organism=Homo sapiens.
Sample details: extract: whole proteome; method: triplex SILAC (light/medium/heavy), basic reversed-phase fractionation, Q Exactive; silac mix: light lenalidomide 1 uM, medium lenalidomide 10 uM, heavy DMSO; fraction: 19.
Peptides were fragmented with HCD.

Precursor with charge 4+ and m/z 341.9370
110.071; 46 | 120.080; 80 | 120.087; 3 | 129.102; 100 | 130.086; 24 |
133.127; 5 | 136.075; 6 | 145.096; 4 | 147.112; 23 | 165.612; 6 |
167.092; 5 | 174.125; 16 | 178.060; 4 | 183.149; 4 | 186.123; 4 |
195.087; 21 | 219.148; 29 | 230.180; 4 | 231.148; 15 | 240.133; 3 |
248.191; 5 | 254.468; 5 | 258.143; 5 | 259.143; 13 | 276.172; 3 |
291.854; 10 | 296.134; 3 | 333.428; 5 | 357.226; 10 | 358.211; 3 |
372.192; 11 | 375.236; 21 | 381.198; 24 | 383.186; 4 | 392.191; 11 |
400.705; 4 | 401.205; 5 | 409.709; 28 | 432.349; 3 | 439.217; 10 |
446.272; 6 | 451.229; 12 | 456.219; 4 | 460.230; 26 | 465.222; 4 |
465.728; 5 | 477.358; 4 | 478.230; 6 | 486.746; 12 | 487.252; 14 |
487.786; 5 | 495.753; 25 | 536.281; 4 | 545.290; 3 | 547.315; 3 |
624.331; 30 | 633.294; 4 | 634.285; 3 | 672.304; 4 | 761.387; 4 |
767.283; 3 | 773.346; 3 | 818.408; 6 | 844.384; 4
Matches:
- KFVATGHGKYEK [0.99]
Mods: none
Chemical formula: C63H97N17O17
Share of listed intensity explained: 77%
Bonds covered: 9 of 11
Protein: Lymphocyte-specific protein 1 (LSP1, P33241)
Measured neutral mass: 1363.719 Da
Order not fixed by the main ion series: K1-F2, G8-K9
Interpreted peaks: 110.071 imm. H, 120.080 imm. F, 129.102 y_1-H2O, 130.086 y_1-NH3, 136.075 imm. Y, 147.112 y_1, 167.092 internal-GH-CO, 186.123 internal-GK, 195.087 internal-GH, 254.468 y_6^3+, 258.143 y_2-H2O, 259.143 b_2-NH3, 276.172 b_2, 296.134 internal-TGH, 357.226 b_3-H2O, 358.211 b_3-NH3, 372.192 y_6-H2O^2+, 375.236 b_3, 381.198 y_6^2+, 400.705 y_7-H2O^2+, 409.709 y_7^2+, 439.217 y_3, 446.272 b_4, 451.229 y_8-H2O^2+, 460.230 y_8^2+, 486.746 y_9-H2O^2+, 487.252 y_9-H2O^2+ isotope, 495.753 y_9^2+, 536.281 b_10-H2O^2+, 545.290 b_10^2+, 547.315 b_5, 624.331 y_5, 761.387 y_6, 818.408 y_7